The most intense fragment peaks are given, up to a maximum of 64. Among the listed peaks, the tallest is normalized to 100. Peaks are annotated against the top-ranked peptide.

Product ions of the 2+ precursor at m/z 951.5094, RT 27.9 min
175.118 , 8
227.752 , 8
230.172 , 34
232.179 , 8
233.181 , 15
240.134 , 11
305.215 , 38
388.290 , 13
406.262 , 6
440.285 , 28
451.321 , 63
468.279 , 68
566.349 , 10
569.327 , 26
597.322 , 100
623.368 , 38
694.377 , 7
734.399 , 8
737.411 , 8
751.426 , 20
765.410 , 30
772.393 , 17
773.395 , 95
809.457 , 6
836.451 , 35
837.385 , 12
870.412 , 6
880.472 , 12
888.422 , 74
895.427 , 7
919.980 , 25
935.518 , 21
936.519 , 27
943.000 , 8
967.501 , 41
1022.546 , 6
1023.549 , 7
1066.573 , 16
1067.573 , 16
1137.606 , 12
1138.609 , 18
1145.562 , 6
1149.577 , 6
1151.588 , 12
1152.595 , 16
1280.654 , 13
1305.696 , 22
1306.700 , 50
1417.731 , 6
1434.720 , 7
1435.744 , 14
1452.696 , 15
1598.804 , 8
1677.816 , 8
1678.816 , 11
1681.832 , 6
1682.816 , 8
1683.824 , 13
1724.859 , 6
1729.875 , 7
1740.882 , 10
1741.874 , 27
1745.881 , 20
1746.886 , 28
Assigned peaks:
mz,ion
451.321,y1
566.349,y2
623.368,y3
751.426,y4
880.472,y5
967.501,y6
1066.573,y7
1137.606,y8
1305.696,y10
468.279,b1
597.322,b2
694.377,b3
765.410,b4
836.451,b5
935.518,b6
1022.546,b7
1151.588,b8
734.399,y4-NH3
1417.731,y11-NH3
440.285,a1
569.327,a2
943.000,parent-NH3(2+)
240.134,int PAA
305.215,tag ion
1023.549,b7 isotope
1067.573,y7 isotope
1152.595,b8 isotope
Possible peptides: {"[TMTpro]-YEPAAVSEQGDK[TMTpro]": "99%"}
PTMs: a TMTpro tag on the N-terminus and a TMTpro tag on K12
Molecular formula: C71[13C]14H134N16[15N]4O28
Calculated monoisotopic mass: 1901.0028 Da
Error: +0.8 ppm
Explained intensity: 51%
Backbone bonds with an ion: 11 of 11
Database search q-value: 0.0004
Source protein: Sodium/potassium-transporting ATPase subunit alpha-1 (ATP1A1, P05023)
Residues: 10-21
Taxon: Homo sapiens
Measured neutral mass: 1901.004 Da
Order not fixed by the main ion series: none

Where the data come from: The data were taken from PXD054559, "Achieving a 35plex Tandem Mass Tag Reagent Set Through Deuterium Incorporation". Source species: Homo sapiens. Recorded for this sample: material: cells. Proteins were digested with trypsin. How were the ions fragmented? By HCD.